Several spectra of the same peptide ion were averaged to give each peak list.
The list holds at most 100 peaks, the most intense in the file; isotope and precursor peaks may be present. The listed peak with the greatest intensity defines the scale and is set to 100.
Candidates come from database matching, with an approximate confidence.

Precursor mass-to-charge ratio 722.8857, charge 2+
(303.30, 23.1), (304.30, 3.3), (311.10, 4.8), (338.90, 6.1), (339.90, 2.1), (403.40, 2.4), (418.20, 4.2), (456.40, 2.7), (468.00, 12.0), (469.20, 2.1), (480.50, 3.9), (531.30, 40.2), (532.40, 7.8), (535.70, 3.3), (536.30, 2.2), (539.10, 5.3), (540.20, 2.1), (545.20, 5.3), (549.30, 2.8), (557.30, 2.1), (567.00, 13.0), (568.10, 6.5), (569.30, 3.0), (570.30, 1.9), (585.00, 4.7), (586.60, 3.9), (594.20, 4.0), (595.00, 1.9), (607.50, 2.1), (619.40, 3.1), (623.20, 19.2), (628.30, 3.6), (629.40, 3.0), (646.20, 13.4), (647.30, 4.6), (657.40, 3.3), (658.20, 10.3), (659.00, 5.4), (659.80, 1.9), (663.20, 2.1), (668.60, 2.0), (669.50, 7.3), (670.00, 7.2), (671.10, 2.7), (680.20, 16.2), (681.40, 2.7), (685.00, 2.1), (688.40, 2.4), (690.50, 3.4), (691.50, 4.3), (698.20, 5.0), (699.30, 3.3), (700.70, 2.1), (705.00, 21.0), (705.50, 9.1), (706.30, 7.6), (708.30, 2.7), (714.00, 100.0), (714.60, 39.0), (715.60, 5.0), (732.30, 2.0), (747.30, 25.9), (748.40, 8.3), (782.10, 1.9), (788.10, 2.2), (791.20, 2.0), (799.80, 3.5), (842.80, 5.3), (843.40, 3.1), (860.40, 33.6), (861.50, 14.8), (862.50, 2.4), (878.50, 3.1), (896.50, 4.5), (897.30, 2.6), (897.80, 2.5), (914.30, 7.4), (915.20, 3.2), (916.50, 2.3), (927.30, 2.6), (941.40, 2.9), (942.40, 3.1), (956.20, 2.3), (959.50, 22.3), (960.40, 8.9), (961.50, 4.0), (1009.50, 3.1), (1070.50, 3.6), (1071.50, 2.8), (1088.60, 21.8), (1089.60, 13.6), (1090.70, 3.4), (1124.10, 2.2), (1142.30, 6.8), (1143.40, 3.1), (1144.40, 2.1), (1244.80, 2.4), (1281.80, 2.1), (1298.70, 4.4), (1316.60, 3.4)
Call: EAGVEVITDLDRK, probability 99%
Modifications: none; Formula: C61H105N17O23; Matched intensity: 58%; Source protein: 2,3-diketo-L-gulonate-binding periplasmic protein YiaO (yiaO, P37676); Stretches of unproven order: G3-V4, R12-K13
Labelled peaks: 714.00 p-H2O++ | 531.30 y4 | 860.40 y7 | 747.30 y6 | 303.30 y2 | 959.50 y8 | 1088.60 y9 | 623.20 y11++ | 680.20 b7-H2O | 861.50 y7 iso1 | 1089.60 y9 iso1 | 646.20 y5 | 468.00 b5-H2O | 658.20 y12++ | 960.40 y8 iso1 | 748.40 y6 iso1 | 532.40 y4 iso1 | 914.30 b9 | 698.20 b7 | 647.30 y5 iso1 | 418.20 y3 | 628.30 y5-H2O | 1070.50 y9-H2O | 915.20 b9 iso1 | 843.40 y7-NH3 | 1009.50 b10-H2O | 941.40 y8-H2O

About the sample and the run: Sample origin: Escherichia coli. How were the ions fragmented? By CID. Low-resolution MS/MS; allow 0.5 m/z on fragment masses.